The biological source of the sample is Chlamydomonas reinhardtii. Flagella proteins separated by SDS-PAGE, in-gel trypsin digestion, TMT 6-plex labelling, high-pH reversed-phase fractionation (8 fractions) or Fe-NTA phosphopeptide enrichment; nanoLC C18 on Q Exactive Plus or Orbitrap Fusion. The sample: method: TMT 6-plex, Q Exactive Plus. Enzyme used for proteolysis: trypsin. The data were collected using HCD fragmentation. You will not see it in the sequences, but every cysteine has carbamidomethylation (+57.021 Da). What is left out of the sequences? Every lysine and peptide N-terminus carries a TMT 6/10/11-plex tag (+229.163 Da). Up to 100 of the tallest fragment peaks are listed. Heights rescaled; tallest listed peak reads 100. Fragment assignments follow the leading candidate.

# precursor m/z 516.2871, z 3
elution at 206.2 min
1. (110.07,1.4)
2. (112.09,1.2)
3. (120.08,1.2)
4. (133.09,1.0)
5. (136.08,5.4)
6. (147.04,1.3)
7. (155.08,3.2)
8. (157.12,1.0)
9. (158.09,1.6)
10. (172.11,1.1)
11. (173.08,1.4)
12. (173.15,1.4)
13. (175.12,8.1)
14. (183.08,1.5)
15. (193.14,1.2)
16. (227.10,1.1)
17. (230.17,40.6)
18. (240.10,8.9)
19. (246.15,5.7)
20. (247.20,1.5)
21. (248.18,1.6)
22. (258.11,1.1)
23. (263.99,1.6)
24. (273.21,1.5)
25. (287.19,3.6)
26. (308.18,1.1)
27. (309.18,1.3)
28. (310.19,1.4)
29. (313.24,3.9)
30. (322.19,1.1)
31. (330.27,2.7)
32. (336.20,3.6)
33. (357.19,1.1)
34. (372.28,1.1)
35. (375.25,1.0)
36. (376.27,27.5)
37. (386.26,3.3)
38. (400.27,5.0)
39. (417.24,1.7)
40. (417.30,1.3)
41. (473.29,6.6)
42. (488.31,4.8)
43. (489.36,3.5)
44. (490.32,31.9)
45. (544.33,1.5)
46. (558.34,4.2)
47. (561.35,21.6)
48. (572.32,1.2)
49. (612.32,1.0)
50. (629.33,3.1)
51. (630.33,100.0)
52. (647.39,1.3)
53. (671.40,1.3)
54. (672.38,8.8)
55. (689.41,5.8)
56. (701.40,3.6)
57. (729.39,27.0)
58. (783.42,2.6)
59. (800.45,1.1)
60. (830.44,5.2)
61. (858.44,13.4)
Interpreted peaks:
| m/z | ion |
|---|---|
| 376.27 | y1 +K |
| 490.32 | y2 +N |
| 561.35 | y3 +A |
| 689.41 | y4 +Q |
| 287.19 | b1 +G |
| 400.27 | b2 +L |
| 630.33 | b4 +DD |
| 729.39 | b5 +V |
| 858.44 | b6 +E |
| 473.29 | y2-NH3 |
| 544.33 | y3-NH3 |
| 671.40 | y4-H2O |
| 672.38 | y4-NH3 |
| 800.45 | y5-H2O |
| 612.32 | b4-H2O |
| 372.28 | a2 |
| 701.40 | a5 |
| 830.44 | a6 |
| 240.10 | int EQ-H2O |
| 258.11 | int EQ |
| 230.17 | tag ion |
Candidates, best first:
1. GLDDVEQANK [0.99]
Formula: C60[13C]8H113N15[15N]2O23
Mass error: -0.6 ppm
Explained intensity: 78%
Bonds covered: 8 of 9
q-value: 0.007
Taxon: Chlamydomonas reinhardtii
Neutral mass: 1545.839 Da
Residues whose order the peaks leave open: none